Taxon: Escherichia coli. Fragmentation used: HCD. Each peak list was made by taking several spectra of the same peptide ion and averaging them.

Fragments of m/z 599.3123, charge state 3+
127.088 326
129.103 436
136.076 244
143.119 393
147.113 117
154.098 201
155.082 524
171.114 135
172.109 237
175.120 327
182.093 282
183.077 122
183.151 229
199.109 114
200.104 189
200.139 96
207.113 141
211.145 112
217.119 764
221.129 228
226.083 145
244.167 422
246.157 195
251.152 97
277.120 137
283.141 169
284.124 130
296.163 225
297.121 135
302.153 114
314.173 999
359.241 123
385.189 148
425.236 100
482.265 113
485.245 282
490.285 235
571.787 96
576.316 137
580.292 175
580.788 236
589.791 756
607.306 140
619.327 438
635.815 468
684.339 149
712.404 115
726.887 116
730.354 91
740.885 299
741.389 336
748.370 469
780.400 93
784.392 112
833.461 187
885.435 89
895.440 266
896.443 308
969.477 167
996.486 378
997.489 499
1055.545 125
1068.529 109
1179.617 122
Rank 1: ENAANIKGLTFTYEPK
Assignment confidence: strong, 90%
PTMs: none; Monoisotopic mass: 1794.9152 Da; Explained intensity: 15%; Backbone bonds with an ion: 5 of 15; From protein: Tryptophanase (tnaA, P0A853); Position in protein: 444-459; Taxon: Escherichia coli
Annotated peaks: y1-H2O = 129.10 | immonium Y = 136.08 | y1 = 147.11 | b2-H2O = 226.08 | y2 = 244.17 | b3-H2O = 297.12 | b7 = 741.39 | b8-H2O = 780.40 | y6 = 784.39 | y7 = 885.44 | y9 = 1055.55